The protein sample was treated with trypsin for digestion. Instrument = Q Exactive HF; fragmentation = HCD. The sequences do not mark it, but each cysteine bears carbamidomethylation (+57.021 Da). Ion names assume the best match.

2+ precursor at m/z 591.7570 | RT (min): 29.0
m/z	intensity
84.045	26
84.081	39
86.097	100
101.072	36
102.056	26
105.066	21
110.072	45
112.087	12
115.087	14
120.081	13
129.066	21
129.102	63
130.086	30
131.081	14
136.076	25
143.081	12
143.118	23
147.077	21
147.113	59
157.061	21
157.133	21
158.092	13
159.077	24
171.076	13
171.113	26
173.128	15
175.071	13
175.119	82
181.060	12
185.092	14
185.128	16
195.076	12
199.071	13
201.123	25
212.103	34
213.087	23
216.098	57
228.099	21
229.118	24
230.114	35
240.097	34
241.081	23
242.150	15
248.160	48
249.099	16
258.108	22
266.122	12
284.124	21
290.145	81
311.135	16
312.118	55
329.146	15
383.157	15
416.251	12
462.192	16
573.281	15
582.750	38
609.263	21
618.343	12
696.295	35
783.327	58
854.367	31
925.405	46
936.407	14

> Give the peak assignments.
y1+ +R (175.119) | y2+ +D (290.145) | y4+ +GD (462.192) | y5+ +F (609.263) | y6+ +S (696.295) | y7+ +S (783.327) | y8+ +A (854.367) | y9+ +A (925.405) | b2+ +QE (258.108) | b3+ +A (329.146) | y1-NH3+ (158.092) | b2-H2O+ (240.097) | b2-NH3+ (241.081) | b3-H2O+ (311.135) | b3-NH3+ (312.118) | b4-NH3+ (383.157) | a1+ (101.072) | a2+ (230.114) | p-H2O++ (582.750) | E-H2O immonium (84.045) | E immonium (102.056) | R-NH3 immonium (112.087) | F immonium (120.081)

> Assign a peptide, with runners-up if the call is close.
- QEAASSFGDDR, 99%